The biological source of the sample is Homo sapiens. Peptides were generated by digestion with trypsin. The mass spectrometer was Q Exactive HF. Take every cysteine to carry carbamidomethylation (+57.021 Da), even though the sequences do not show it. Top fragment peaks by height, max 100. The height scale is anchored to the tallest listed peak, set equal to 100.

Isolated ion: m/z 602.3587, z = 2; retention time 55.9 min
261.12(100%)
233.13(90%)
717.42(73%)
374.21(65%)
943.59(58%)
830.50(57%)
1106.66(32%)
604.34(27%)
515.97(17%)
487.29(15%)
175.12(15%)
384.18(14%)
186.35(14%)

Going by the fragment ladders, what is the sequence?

Neutral precursor mass: 1202.703 Da, from m/z 602.3587 at charge 2+.

y series, read from the C-terminus, starting from water plus a proton (19.018):
y1 175.12: +156.10 = R
y ion 604.34: +429.22 = an unassigned stretch
y ion 717.42: +113.08 = L/I
y ion 830.50: +113.08 = L/I
y ion 943.59: +113.09 = L/I
y ion 1106.66: +163.07 = Y
Remaining mass between the last y ion and MH+: 97.05 = P

b ions: N-terminus first, starting mass one proton (1.007):
b2 261.12: +260.11 = a gap that could be L/I + M(+15.99), or P + Y
b3 374.21: +113.09 = L/I
b4 487.29: +113.08 = L/I

These steps get as far as PYLLL[429.22]R, leaving the gaps open. Leu and Ile weigh the same, so both are written L.

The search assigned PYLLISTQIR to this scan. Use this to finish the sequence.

- STQI: calculated 429.222, observed 429.22
Calculated mass 1202.702 Da; observed 1202.703 Da.

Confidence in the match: high
Peak identities: 175.12 is y1, 233.13 is a2, 261.12 is b2, 374.21 is b3, 487.29 is b4, 604.34 is y5, 717.42 is y6, 830.50 is y7, 943.59 is y8, 1106.66 is y9